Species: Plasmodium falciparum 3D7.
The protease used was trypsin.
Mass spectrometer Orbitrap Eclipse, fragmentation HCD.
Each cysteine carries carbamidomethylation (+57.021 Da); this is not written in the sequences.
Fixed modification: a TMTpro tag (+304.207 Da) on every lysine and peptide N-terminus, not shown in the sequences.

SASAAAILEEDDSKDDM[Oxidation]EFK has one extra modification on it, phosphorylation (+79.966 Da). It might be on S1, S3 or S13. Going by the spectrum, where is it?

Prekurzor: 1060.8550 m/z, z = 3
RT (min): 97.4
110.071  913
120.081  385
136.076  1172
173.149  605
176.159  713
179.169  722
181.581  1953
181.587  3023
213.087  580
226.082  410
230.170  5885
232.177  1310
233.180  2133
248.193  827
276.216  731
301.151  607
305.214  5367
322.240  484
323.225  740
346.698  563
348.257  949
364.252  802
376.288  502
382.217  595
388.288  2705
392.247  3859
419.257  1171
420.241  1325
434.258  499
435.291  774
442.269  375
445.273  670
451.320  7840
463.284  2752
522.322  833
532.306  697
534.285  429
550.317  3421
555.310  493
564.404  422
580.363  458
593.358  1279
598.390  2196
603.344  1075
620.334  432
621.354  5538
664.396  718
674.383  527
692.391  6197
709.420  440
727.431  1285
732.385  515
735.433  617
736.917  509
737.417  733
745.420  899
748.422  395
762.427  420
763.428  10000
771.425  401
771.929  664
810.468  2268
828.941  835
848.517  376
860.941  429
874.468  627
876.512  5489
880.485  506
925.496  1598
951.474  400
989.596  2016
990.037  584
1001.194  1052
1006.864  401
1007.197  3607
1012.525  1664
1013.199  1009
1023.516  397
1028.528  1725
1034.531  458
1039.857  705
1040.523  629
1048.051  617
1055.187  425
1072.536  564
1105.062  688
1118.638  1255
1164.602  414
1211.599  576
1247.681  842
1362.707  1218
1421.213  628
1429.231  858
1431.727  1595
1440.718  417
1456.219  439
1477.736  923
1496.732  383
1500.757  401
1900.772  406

The location is S13: SASAAAILEEDDS[Phospho]KDDM[Oxidation]EFK. Localization to S13 is in line with b4 at 621.354, b5 at 692.391 and b6 at 763.428; localization to S3 is not. It is S13, and not S1, that fits b4 at 621.354, b5 at 692.391 and b6 at 763.428.

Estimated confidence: very strong
Marked peaks: 120.081 [immonium F] | 301.151 [internal ASAA] | 305.214 [tag ion] | 364.252 [a1] | 392.247 [b1] | 435.291 [a2] | 445.273 [b2-H2O] | 451.320 [y1] | 463.284 [b2] | 522.322 [a3] | 532.306 [b3-H2O] | 550.317 [b3] | 593.358 [a4] | 598.390 [y2] | 603.344 [b4-H2O] | 621.354 [b4] | 664.396 [a5] | 674.383 [b5-H2O] | 692.391 [b5] | 709.420 [y3-H2O] | 727.431 [y3] | 735.433 [a6] | 745.420 [b6-H2O] | 763.428 [b6] | 810.468 [y4-CH4SO] | 848.517 [a7] | 860.941 [y9-H3PO4²⁺] | 874.468 [y4] | 876.512 [b7] | 925.496 [y5-CH4SO] | 989.596 [b8] | 990.037 [b14-H3PO4²⁺] | 1040.523 [y6-CH4SO] | 1055.187 [prec-NH3³⁺] | 1105.062 [b16-H3PO4²⁺] | 1118.638 [b9] | 1247.681 [b10] | 1362.707 [b11] | 1477.736 [b12]